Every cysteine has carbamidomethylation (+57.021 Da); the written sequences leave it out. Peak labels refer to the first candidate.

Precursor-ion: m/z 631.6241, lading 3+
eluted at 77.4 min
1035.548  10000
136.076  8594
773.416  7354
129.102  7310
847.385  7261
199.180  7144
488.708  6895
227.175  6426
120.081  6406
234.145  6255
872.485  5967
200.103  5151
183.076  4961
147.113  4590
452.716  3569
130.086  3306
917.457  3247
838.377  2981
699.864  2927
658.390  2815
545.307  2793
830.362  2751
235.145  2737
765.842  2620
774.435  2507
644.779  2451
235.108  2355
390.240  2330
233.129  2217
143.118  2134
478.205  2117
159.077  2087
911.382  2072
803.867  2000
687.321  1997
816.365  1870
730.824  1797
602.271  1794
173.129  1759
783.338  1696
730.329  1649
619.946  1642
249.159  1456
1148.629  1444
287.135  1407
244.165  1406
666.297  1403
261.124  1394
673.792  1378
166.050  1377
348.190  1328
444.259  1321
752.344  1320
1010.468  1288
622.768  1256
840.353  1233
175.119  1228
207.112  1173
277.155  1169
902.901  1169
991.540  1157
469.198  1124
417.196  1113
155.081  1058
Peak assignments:
y1: 147.113
y2: 234.145
y8: 917.457
y11++: 673.792
y12++: 730.329
y13++: 803.867
y14++: 847.385
b2: 200.103
b3: 287.135
y1-H2O: 129.102
y1-NH3: 130.086
y14-H2O++: 838.377
y15-NH3++: 902.901
b2-NH3: 183.076
internal SFI: 348.190
internal IYI: 390.240
imm(F): 120.081
imm(Y): 136.076
Best match: AQSFIYIDPTNIEESK and a calcium ion in place of two protons (+37.947 Da), position not fixed by the fragments, 0.40
Neutral mass: 1891.850 Da

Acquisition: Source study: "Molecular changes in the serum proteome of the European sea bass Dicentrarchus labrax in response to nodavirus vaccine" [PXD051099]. The sample was taken from Dicentrarchus labrax. Sample conditions: material: blood serum. Cleaved with trypsin. Spectra from Orbitrap Exploris 480.